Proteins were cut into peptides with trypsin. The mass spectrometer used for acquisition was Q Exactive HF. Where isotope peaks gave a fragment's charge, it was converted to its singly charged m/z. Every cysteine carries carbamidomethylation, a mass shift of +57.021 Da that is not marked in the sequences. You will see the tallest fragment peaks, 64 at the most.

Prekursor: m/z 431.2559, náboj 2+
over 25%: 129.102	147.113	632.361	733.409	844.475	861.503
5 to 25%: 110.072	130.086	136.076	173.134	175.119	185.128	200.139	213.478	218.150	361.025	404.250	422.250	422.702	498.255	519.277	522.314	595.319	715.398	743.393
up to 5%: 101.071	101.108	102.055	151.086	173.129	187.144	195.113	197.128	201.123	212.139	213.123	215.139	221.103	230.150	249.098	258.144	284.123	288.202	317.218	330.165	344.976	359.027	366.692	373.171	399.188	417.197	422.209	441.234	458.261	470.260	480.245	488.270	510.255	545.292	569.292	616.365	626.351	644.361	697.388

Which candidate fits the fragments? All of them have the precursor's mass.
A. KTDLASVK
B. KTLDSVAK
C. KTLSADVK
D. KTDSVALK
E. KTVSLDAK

Best fit: B
Matched b and y ions per candidate: 7 for A, 12 for B, 6 for C, 5 for D and 7 for E.

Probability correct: 0.99
Peaks accounted for:
ion	m/z
a1	101.108
y1-18	129.102
y1-17	130.086
y1	147.113
TL-28 internal	187.144
TL-18 internal	197.128
y2-18	200.139
y2-17	201.123
b2-18	212.139
b2-17	213.123
TL internal	215.139
y2	218.150
b2	230.150
SVA internal	258.144
y3	317.218
TLD internal	330.165
DSVA internal	373.171
y4	404.250
TLDS internal	417.197
precursor-18^2	422.250
b4-17	441.234
b4	458.261
y5	519.277
b5	545.292
a6	616.365
b6-18	626.351
y6	632.361
b6	644.361
b7-18	697.388
b7	715.398
y7	733.409
precursor	861.503